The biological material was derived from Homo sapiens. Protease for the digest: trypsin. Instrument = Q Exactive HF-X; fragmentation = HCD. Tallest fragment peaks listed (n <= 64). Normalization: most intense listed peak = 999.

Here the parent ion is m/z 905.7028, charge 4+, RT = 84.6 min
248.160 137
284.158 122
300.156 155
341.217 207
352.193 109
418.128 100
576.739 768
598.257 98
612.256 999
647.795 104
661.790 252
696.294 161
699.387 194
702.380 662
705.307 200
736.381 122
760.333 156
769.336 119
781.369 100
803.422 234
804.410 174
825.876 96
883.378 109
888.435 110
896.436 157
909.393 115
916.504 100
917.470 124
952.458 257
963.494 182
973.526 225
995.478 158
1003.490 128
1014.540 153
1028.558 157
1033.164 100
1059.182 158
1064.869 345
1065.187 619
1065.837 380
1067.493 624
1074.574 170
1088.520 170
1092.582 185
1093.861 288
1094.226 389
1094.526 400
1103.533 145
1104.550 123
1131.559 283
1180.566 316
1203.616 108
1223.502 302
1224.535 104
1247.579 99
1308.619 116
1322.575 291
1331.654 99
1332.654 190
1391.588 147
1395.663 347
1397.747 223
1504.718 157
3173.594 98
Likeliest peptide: NIISPPWDFREFEVEKQTAEETGLTPLETSR
Match confidence: high
Mods: none
Theoretical neutral mass: 3618.7842 Da
Error: -0.6 ppm
Bonds covered: 9 of 30
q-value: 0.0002
Protein's organism: Homo sapiens
Observed mass: 3618.782 Da
Residues whose order the peaks leave open: N1-I2, S4-A19, P26-R31
Assignments: {"b(3)": 341.217, "y(6)": 702.380, "y(7)": 803.422, "y(8)": 916.504, "y(9)": 973.526, "y(10)": 1074.574, "y(28)^3": 1093.861, "y(29)^3": 1131.559, "y(11)": 1203.616, "y(12)": 1332.654}